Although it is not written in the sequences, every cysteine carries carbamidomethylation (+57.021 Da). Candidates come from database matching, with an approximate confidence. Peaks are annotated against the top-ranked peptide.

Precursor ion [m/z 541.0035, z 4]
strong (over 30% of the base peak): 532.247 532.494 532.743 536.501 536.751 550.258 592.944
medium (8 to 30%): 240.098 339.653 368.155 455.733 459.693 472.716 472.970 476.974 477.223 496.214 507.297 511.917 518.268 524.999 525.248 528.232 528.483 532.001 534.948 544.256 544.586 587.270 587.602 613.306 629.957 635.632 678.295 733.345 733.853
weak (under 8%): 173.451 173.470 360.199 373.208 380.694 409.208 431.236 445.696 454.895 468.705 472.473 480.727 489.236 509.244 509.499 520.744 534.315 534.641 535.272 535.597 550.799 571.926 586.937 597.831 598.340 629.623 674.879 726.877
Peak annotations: y4 (360.20), y5 +A (431.24), y6 +S (518.27), y7 +C (678.30), y7 2+ (339.65), y12 2+ (613.31), y12 3+ (409.21), y13 3+ +H (454.90), y15 3+ +GN (511.92), y16 3+ +S[Formyl] (550.26), y17 3+ +Q (592.94), y18 3+ +Q (635.63), y18 4+ (476.97), b2-NH3 (240.10), b3-NH3 (368.16), b4-NH3 (496.21), b8-H2O 2+ (459.69), b13-H2O 2+ (733.35), precursor-H2O 4+ (536.50), precursor-NH3 4+ (536.75), y18 4+ isotope (477.22), b13-H2O 2+ isotope (733.85)
Interpretation: QQQQS[Formyl]GNHPITVHCSAGAGR
Posterior probability: 0.80
Also possible: n/a

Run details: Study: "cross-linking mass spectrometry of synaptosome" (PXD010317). Sample species: Mus musculus. Proteins were digested with trypsin. These are CID spectra acquired on LTQ Orbitrap Elite.